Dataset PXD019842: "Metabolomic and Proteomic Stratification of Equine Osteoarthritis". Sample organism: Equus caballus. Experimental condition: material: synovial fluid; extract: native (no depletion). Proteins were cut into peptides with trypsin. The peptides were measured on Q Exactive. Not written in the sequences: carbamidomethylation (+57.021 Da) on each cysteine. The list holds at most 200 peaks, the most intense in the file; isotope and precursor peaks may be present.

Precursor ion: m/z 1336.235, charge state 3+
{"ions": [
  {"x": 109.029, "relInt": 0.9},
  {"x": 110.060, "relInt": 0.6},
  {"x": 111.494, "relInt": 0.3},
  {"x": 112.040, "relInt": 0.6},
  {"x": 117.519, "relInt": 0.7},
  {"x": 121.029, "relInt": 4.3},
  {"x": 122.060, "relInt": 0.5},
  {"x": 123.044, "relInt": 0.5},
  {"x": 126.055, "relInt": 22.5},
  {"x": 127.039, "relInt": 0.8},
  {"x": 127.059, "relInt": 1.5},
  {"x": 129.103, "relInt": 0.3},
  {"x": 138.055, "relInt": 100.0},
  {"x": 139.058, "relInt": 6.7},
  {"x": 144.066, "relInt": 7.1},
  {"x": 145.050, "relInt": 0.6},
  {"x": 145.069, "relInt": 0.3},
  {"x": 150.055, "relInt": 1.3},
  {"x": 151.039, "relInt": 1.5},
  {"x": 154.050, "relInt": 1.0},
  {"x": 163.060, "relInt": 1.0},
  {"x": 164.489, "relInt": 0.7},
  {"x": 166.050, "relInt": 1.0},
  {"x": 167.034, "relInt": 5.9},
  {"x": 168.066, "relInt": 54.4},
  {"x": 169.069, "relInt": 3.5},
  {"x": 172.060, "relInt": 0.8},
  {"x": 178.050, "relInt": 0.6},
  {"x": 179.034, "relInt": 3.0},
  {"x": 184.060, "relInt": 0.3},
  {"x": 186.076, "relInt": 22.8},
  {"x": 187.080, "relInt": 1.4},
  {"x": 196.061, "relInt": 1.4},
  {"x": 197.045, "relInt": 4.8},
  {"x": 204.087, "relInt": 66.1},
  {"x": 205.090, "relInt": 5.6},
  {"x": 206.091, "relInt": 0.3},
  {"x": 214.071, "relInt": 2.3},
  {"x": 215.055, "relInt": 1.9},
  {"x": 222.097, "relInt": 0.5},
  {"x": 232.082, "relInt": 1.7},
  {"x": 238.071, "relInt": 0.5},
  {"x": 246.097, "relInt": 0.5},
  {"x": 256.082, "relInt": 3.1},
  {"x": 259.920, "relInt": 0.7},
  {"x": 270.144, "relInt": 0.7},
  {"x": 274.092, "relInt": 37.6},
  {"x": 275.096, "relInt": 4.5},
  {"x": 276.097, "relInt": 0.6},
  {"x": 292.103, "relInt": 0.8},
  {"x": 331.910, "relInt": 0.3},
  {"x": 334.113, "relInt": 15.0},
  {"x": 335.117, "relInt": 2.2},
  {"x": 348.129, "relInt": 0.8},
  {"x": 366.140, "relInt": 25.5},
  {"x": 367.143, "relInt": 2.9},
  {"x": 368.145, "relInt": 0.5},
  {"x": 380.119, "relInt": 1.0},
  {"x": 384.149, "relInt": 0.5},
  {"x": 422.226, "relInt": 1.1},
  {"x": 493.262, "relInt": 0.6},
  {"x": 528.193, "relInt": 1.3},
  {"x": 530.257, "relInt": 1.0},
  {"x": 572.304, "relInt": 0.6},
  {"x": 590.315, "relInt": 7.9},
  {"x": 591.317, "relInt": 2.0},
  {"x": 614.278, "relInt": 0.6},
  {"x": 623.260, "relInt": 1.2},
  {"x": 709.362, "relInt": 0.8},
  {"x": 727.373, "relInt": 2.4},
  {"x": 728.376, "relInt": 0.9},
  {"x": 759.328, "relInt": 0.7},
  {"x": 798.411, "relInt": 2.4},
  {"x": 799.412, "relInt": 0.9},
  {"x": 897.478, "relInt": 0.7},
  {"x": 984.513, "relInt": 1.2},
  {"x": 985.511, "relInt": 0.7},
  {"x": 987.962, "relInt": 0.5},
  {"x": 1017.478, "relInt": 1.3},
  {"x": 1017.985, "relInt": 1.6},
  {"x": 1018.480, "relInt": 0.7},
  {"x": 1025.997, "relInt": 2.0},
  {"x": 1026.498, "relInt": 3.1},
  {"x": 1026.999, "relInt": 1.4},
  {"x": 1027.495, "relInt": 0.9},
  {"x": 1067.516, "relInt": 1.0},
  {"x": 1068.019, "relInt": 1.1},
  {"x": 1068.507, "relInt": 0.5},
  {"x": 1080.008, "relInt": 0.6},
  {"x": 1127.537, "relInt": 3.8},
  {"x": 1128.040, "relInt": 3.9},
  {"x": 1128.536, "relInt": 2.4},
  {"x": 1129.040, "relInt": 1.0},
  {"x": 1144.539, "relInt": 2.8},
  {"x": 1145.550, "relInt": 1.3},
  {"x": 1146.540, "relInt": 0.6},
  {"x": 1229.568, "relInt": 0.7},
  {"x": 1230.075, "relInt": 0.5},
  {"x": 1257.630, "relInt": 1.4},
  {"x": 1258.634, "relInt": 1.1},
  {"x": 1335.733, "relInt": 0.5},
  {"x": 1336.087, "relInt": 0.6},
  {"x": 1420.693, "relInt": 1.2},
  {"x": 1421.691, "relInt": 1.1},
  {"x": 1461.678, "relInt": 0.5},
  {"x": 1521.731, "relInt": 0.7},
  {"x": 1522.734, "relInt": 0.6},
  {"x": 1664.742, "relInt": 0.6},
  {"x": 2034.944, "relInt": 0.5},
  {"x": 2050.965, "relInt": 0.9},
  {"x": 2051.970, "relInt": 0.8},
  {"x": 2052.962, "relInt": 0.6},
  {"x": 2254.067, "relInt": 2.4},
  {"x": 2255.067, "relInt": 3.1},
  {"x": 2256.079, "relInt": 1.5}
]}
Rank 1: SSLNQTYICSVAHPASSTK plus an N-glycan near 1956 Da; its composition is open
ID confidence: probable, 90%
Competing matches: none
Observed mass: 4005.683 Da
Annotated peaks: 422.23 y4, 590.32 y6, 727.37 y7, 798.41 y8, 984.51 y10, 1144.54 y11, 1257.63 y12, 1420.69 y13, 129.10 y1-H2O, 138.06 ox HexNAc fragment, 144.07 ox HexNAc fragment, 168.07 ox HexNAc-2H2O, 186.08 ox HexNAc-H2O, 204.09 ox HexNAc, 366.14 ox HexHexNAc, 528.19 ox Hex2HexNAc, 1026.00 Y0++, 2254.07 Y1, 139.06 ox HexNAc fragment M+1, 145.07 ox HexNAc fragment M+1, 169.07 ox HexNAc-2H2O M+1, 187.08 ox HexNAc-H2O M+1, 205.09 ox HexNAc M+1, 206.09 ox HexNAc M+2, 367.14 ox HexHexNAc M+1, 368.15 ox HexHexNAc M+2, 591.32 y6 M+1, 728.38 y7 M+1, 799.41 y8 M+1, 985.51 y10 M+1, 1026.50 Y0++ M+1, 1027.00 Y0++ M+2, 1027.50 Y0++ M+3, 1145.55 y11 M+1, 1258.63 y12 M+1, 1421.69 y13 M+1, 2255.07 Y1 M+1, 2256.08 Y1 M+2